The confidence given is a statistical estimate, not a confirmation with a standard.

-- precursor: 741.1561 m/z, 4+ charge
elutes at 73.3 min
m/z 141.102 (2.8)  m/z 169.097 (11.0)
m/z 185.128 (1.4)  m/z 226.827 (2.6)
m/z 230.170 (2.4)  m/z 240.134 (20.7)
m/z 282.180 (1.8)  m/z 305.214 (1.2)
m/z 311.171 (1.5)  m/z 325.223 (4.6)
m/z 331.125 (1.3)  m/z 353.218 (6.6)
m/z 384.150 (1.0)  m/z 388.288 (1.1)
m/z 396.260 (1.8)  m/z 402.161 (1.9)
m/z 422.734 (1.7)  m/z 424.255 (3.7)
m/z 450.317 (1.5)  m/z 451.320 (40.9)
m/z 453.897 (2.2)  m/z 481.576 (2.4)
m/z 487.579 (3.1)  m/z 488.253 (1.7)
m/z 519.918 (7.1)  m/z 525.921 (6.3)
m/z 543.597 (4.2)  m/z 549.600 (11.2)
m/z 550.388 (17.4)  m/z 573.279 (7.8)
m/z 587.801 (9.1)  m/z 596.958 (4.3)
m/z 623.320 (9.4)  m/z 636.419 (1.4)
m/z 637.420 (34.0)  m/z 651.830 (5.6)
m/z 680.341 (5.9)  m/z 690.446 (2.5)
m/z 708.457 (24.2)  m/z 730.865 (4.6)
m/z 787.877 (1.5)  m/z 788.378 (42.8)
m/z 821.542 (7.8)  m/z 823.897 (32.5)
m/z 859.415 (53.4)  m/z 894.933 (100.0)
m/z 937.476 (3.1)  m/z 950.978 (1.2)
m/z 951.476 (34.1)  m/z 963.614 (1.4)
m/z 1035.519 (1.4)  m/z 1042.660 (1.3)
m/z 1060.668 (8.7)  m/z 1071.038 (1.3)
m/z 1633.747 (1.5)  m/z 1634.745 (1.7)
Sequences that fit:
1) (tmtpro)-GGGRPDMAQAGGTDAAALPAALASVK(tmtpro)	firm
Modified residues: a TMTpro tag on the N-terminus and a TMTpro tag on K26
Elemental formula: C114[13C]14H215N33[15N]4O40S
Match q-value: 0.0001
Annotation:
m/z 141.102 (2.8)[int(PA-CO)]  m/z 169.097 (11.0)[int(PA)]
m/z 185.128 (1.4)[int(AL)]  m/z 226.827 (2.6)[?]
m/z 230.170 (2.4)[?]  m/z 240.134 (20.7)[int(PAA)]
m/z 282.180 (1.8)[int(ALP)]  m/z 305.214 (1.2)[tag ion]
m/z 311.171 (1.5)[?]  m/z 325.223 (4.6)[?]
m/z 331.125 (1.3)[int(GGTD)]  m/z 353.218 (6.6)[int(AALP)]
m/z 384.150 (1.0)[?]  m/z 388.288 (1.1)[?]
m/z 396.260 (1.8)[?]  m/z 402.161 (1.9)[?]
m/z 422.734 (1.7)[b6^2+]  m/z 424.255 (3.7)[int(PAALA)]
m/z 450.317 (1.5)[?]  m/z 451.320 (40.9)[y1]
m/z 453.897 (2.2)[?]  m/z 481.576 (2.4)[?]
m/z 487.579 (3.1)[?]  m/z 488.253 (1.7)[b7^2+]
m/z 519.918 (7.1)[?]  m/z 525.921 (6.3)[?]
m/z 543.597 (4.2)[?]  m/z 549.600 (11.2)[?]
m/z 550.388 (17.4)[y2]  m/z 573.279 (7.8)[?]
m/z 587.801 (9.1)[b9^2+]  m/z 596.958 (4.3)[?]
m/z 623.320 (9.4)[b10^2+]  m/z 636.419 (1.4)[?]
m/z 637.420 (34.0)[y3]  m/z 651.830 (5.6)[b11^2+]
m/z 680.341 (5.9)[b12^2+]  m/z 690.446 (2.5)[y4-H2O]
m/z 708.457 (24.2)[y4]  m/z 730.865 (4.6)[b13^2+]
m/z 787.877 (1.5)[?]  m/z 788.378 (42.8)[b14^2+]
m/z 821.542 (7.8)[y5]  m/z 823.897 (32.5)[b15^2+]
m/z 859.415 (53.4)[b16^2+]  m/z 894.933 (100.0)[b17^2+]
m/z 937.476 (3.1)[?]  m/z 950.978 (1.2)[?]
m/z 951.476 (34.1)[b18^2+]  m/z 963.614 (1.4)[y7]
m/z 1035.519 (1.4)[b20^2+]  m/z 1042.660 (1.3)[y8-H2O]
m/z 1060.668 (8.7)[y8]  m/z 1071.038 (1.3)[b21^2+]
m/z 1633.747 (1.5)[?]  m/z 1634.745 (1.7)[?]

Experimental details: Digest: trypsin. Instrument of acquisition: Orbitrap Fusion Lumos.